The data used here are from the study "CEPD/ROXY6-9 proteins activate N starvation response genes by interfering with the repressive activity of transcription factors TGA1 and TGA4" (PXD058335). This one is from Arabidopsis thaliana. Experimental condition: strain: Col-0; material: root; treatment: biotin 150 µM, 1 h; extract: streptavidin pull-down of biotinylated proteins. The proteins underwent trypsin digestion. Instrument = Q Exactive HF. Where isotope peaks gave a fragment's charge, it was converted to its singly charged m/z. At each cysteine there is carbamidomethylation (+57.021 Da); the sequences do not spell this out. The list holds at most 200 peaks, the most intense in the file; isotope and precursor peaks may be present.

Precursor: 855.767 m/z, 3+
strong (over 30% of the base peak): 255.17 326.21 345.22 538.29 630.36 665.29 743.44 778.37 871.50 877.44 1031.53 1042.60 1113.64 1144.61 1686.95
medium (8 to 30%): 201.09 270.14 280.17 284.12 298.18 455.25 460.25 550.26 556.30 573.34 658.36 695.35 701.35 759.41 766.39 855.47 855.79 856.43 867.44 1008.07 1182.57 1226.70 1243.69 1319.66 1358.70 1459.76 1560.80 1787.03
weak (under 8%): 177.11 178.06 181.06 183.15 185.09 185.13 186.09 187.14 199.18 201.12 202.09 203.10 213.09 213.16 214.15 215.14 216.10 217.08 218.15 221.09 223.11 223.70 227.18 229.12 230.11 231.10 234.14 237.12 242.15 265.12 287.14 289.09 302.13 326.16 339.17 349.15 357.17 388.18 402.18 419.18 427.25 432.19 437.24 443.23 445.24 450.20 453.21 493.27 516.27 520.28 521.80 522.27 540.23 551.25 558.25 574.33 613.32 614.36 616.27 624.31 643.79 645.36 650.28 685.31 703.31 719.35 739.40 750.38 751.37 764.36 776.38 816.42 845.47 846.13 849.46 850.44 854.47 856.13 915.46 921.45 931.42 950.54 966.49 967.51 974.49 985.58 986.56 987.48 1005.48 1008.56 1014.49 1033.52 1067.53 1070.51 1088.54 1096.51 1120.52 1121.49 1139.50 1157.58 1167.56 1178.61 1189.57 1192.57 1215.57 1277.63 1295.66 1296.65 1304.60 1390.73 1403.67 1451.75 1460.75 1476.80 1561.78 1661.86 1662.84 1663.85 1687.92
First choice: (+27.99)-LLAETYGQTTTDVLCQIGLDGLR (confidence 85%)
Mods: formylation on the N-terminus
Elemental formula: C110H181N29O39S
Intensity explained: 51%
Bonds covered: 18 of 22
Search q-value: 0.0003
Measured neutral mass: 2564.279 Da
Residues whose order the peaks leave open: L1-L2, Y6-G7, G21-R23
Peak assignments: 345.22 = y(3); 460.25 = y(4); 573.34 = y(5); 630.36 = y(6); 743.44 = y(7); 871.50 = y(8); 1031.53 = y(9); 516.27 = y(9)++; 1144.61 = y(10); 1243.69 = y(11); 1358.70 = y(12); 1459.76 = y(13); 1560.80 = y(14); 1661.86 = y(15); 255.17 = b(2); 326.21 = b(3); 455.25 = b(4); 556.30 = b(5); 776.38 = b(7); 1005.48 = b(9); 443.23 = y(4)-NH3; 613.32 = y(6)-NH3; 427.25 = y(8)-H2O++; 1014.49 = y(9)-NH3; 915.46 = y(17)-NH3++; 437.24 = b(4)-H2O; 538.29 = b(5)-H2O; 701.35 = b(6)-H2O; 987.48 = b(9)-H2O; 1088.54 = b(10)-H2O; 1189.57 = b(11)-H2O; 1304.60 = b(12)-H2O; 1403.67 = b(13)-H2O; 227.18 = a(2); 185.09 = int(TT-H2O); 185.13 = int(LA); 186.09 = int(GQ); 201.09 = int(AE); 201.12 = int(LD-CO); 203.10 = int(TT); 213.09 = int(ET-H2O); 213.16 = int(VL); 214.15 = int(QI-CO); 217.08 = int(TD); 221.09 = int(YG); 229.12 = int(LD); 230.11 = int(QT); 231.10 = int(ET); 237.12 = int(TY-CO); 242.15 = int(QI); 265.12 = int(TY); 284.12 = int(AET-H2O); 287.14 = int(GQT); 289.09 = int(CQ); 302.13 = int(AET); 349.15 = int(YGQ); 402.18 = int(LCQ); 450.20 = int(TYGQ)